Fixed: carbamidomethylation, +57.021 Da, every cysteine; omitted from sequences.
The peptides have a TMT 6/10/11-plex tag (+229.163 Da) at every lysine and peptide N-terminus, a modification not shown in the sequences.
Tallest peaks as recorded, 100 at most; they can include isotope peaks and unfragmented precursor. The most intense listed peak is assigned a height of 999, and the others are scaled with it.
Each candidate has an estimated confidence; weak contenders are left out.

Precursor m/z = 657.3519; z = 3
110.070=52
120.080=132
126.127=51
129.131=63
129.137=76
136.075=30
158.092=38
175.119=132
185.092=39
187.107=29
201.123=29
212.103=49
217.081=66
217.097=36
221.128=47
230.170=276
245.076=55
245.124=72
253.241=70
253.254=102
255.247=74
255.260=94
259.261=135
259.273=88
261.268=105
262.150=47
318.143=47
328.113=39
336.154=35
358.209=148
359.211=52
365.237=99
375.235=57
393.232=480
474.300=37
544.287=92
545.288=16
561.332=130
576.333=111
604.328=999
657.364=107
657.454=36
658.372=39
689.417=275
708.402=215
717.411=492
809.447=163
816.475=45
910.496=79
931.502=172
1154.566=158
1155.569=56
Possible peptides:
1. YPNIVDETTFSVLSR	near certain, 99%
Modified residues: only the fixed ones | Molecular formula: C86[13C]4H141N20[15N]O28 | Theoretical neutral mass: 1969.0359 Da | Mass error: -1.1 ppm | Intensity explained: 81% | Cleavages seen: 13 of 14 | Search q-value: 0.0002 | Residues the ladder does not order: P2-N3
Fragment ions: 175.119 y1, 262.150 y2, 375.235 y3, 474.300 y4, 561.332 y5, 708.402 y6, 809.447 y7, 910.496 y8, 1154.566 y10, 393.232 b1, 604.328 b3, 717.411 b4, 816.475 b5, 931.502 b6, 158.092 y1-NH3, 245.124 y2-NH3, 358.209 y3-NH3, 365.237 a1, 576.333 a3, 689.417 a4, 187.107 int SV, 201.123 int LS, 212.103 int PN, 217.081 int DE-CO, 245.076 int DE, 318.143 int TFS-H2O, 336.154 int TFS, 120.080 Imm-F, 136.075 Imm-Y, 230.170 intact tag, 126.127 reporter, 129.131 reporter, 129.137 reporter, 359.211 y3-NH3 isotope, 1155.569 y10 isotope

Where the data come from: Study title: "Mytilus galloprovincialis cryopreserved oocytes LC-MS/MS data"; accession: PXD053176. The sample is from Mytilus galloprovincialis. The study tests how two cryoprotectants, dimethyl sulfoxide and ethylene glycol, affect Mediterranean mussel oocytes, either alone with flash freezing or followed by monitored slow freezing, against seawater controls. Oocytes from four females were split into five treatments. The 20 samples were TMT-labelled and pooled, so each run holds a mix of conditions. The sample: material: oocytes; multiplexed conditions: seawater control, DMSO 1.5 M, ethylene glycol 1.5 M, each cryoprotectant with flash freezing or monitored slow freezing; fraction: 5. Enzyme used for proteolysis: trypsin. The instrument was LTQ Orbitrap Elite.